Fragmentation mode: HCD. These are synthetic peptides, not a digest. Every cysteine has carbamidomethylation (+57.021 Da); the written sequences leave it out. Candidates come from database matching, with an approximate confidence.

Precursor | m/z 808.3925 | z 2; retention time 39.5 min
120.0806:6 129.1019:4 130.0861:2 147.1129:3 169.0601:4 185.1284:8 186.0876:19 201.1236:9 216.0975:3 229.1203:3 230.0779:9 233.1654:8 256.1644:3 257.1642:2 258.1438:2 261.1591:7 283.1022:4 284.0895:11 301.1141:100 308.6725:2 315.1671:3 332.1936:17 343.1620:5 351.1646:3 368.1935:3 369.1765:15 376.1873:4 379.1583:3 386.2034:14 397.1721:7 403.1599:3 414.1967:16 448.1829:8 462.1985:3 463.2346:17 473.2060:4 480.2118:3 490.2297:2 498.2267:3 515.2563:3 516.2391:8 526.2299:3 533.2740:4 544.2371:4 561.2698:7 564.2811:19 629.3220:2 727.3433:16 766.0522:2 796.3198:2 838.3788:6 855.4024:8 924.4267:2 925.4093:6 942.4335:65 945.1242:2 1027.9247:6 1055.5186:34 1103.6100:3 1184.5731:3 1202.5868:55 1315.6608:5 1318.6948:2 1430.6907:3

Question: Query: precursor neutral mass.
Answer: That works out to 1614.770 Da: (m/z − 1.00728) × 2.

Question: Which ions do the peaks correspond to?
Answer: 147.1129 (y1 +K), 332.1936 (y3 +GQ), 463.2346 (y4 +M), 564.2811 (y5 +T), 727.3433 (y6 +Y), 855.4024 (y7 +Q), 942.4335 (y8 +S), 1055.5186 (y9 +I), 1202.5868 (y10 +F), 1315.6608 (y11 +I), 1430.6907 (y12 +D), 186.0876 (b2 +AN), 301.1141 (b3 +D), 414.1967 (b4 +I), 561.2698 (b5 +F), 129.1019 (y1-H2O), 130.0861 (y1-NH3), 258.1438 (y2-NH3), 315.1671 (y3-NH3), 838.3788 (y7-NH3), 924.4267 (y8-H2O), 925.4093 (y8-NH3), 1184.5731 (y10-H2O), 169.0601 (b2-NH3), 283.1022 (b3-H2O), 284.0895 (b3-NH3), 397.1721 (b4-NH3), 544.2371 (b5-NH3), 386.2034 (a4), 533.2740 (a5), 201.1236 (int(IS)), 216.0975 (int(SQ)), 229.1203 (int(DI)), 230.0779 (int(ND)), 233.1654 (int(IF-CO)), 261.1591 (int(IF)), 343.1620 (int(NDI)), 376.1873 (int(DIF)), 379.1583 (int(SQY)), 480.2118 (int(SQYT)), 490.2297 (int(NDIF)), 120.0806 (F immonium)

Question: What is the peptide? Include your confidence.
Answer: ANDIFISQYTMGQK, 0.99

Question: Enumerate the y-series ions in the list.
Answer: y1, y3, y4, y5, y6, y7, y8, y9, y10, y11 and y12.

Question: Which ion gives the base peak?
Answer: The peak at m/z 301.1141 comes from b3, that is, the first 3 residues (AND), charge 1+.